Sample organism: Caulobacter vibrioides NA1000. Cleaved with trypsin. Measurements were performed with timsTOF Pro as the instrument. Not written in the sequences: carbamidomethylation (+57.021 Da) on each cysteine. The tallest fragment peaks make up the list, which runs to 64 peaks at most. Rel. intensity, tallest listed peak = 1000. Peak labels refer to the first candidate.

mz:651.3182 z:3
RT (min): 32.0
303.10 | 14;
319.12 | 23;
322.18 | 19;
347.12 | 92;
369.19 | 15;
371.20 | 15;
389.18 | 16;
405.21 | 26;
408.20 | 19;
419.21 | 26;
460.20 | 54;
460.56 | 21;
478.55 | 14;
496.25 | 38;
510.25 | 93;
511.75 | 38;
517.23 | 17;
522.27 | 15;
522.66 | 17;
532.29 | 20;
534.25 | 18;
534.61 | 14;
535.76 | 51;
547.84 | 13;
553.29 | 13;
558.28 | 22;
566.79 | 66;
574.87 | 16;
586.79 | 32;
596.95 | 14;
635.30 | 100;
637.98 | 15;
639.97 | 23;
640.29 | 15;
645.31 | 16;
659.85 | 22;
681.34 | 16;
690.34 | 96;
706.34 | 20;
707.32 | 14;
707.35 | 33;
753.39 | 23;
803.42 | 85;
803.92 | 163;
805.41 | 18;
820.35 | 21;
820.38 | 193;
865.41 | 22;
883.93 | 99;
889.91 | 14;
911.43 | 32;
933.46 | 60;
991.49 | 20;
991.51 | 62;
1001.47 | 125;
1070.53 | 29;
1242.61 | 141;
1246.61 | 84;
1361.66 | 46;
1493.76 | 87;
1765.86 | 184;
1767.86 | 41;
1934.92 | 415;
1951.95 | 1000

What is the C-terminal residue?
It is arginine (R).

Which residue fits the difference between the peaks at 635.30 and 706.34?
Subtraction gives 71.04, which matches the residue mass of alanine (A) (71.04).

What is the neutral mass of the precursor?
1950.933 Da; that is (m/z − 1.00728) times 3.

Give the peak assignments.
y3 +TER 405.21, y4 +E 534.25, y5 +T 635.30, y6 +A 706.34, y7 +N 820.38, y8 +I 933.46, y9 +H 1070.53, y9++ 535.76, y11 +AT 1242.61, y12++ +H 690.34, y14++ +LI 803.42, y15 +C 1765.86, b2 +WC 347.12, b3 +L 460.20, b8++ 510.25, b9++ +I 566.79, b10 +N 1246.61, y4-NH3 517.23, y12-H2O 1361.66, y12-H2O++ 681.34, b8-H2O 1001.47, a2 319.12, precursor-H2O+++ 645.31, precursor 1951.95, internal-IHA 322.18, y14++ isotope 803.92

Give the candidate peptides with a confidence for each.
WCLIHATHINATETER 0.99

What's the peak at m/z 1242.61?
The peak at m/z 1242.61 belongs to y11, i.e. the last 11 residues (ATHINATETER), charge 1+.